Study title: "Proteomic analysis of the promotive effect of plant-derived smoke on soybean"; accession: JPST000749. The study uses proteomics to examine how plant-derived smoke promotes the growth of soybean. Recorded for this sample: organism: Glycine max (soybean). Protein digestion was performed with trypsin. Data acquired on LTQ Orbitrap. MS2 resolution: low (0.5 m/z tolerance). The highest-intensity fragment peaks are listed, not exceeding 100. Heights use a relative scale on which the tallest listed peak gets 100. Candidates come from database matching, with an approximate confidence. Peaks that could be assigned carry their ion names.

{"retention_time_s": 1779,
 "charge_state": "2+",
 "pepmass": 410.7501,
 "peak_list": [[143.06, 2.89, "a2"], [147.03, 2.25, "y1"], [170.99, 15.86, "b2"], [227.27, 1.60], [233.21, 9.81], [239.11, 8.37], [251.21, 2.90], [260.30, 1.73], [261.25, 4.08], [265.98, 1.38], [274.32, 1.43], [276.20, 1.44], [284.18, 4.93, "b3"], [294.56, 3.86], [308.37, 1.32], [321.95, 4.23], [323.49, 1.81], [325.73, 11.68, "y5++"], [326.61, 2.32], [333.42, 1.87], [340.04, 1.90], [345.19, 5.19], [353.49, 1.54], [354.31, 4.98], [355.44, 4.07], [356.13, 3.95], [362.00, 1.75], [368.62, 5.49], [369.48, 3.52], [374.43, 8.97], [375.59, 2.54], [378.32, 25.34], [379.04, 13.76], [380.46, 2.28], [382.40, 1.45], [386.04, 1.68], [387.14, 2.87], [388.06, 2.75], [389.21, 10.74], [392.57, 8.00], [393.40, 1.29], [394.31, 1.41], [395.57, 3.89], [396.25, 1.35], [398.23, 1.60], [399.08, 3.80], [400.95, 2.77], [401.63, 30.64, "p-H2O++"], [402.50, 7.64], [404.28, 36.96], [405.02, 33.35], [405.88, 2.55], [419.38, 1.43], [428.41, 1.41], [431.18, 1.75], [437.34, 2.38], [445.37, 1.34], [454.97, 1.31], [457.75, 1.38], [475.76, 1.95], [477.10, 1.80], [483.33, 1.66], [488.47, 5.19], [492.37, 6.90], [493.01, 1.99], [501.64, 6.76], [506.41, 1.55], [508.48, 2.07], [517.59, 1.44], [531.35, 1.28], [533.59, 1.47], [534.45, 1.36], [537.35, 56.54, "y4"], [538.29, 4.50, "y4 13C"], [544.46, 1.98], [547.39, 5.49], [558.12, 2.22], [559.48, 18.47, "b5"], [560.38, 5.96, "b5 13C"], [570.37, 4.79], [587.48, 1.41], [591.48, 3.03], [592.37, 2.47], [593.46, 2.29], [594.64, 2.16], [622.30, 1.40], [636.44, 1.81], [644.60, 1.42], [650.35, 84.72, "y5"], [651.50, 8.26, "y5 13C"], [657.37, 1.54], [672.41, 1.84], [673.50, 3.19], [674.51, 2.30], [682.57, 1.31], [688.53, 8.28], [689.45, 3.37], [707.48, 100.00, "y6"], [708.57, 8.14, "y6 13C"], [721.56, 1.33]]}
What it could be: {"LGIFKDK": "45%", "IGIYNIK": "15%", "IGLYNIK": "15%"}
Precursor neutral mass: 819.486 Da